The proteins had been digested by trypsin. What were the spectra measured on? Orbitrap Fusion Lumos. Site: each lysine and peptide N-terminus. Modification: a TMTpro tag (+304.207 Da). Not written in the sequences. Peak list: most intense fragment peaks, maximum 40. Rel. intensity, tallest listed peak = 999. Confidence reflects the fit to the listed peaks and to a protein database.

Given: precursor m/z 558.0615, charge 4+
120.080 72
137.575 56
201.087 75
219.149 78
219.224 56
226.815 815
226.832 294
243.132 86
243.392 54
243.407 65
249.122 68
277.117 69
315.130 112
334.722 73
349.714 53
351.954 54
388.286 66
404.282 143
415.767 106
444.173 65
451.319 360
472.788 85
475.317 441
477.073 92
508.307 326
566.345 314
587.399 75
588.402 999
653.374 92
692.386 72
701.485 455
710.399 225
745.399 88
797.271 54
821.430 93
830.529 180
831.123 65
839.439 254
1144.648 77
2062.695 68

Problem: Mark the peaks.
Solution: 451.319 -> y1+ +K; 566.345 -> y2+ +D; 653.374 -> y3+ +S; 710.399 -> y4+ +G; 839.439 -> y5+ +E; 404.282 -> b1+ +V; 475.317 -> b2+ +A; 588.402 -> b3+ +L; 701.485 -> b4+ +I; 830.529 -> b5+ +E; 1144.648 -> b8+ +NAE; 692.386 -> y4-H2O+; 201.087 -> int. AE; 243.132 -> int. IE; 249.122 -> int. EF-CO; 277.117 -> int. EF; 315.130 -> int. ENA; 444.173 -> int. ENAE; 120.080 -> imm. F

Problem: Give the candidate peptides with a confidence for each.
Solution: VALIENAEFVEGSDK
How sure: very high, 99%

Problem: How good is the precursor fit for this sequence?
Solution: We calculate m/z 558.0619, so the error is -0.7 ppm.